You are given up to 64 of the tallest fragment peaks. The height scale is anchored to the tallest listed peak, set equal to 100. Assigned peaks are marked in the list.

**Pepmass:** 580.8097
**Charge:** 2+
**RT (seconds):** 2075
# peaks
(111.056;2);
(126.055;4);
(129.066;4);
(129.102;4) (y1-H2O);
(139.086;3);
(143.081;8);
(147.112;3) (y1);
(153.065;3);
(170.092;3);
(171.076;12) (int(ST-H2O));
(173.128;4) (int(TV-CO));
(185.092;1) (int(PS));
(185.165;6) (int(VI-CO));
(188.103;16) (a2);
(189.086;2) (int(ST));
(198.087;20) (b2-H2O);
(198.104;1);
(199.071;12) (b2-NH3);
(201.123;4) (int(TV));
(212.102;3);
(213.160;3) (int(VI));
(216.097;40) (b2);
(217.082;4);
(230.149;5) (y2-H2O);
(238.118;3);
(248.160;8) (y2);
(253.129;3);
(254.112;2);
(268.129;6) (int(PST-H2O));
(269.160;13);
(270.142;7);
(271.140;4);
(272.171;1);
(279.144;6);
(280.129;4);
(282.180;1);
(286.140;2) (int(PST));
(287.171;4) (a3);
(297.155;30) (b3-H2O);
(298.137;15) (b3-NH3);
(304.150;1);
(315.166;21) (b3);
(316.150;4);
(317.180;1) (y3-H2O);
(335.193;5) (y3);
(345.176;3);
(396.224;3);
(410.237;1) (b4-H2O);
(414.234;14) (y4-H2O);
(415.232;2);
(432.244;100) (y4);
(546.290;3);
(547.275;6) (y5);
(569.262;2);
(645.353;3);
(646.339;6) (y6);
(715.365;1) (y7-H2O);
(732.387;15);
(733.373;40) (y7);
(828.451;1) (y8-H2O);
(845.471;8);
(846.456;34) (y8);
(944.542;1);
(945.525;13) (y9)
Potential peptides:
1. NTVISVN(deam)PSTK 0.99
Calculated mass: 1159.6085 Da
Mass error: -3.1 ppm
Share of listed intensity explained: 78%
Source protein: Vascular cell adhesion protein 1 (VCAM1, P19320)
Position in protein: 225-235
Organism: Homo sapiens

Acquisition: The specimen is from Homo sapiens. Protein cleavage by trypsin. Fragmentation | HCD.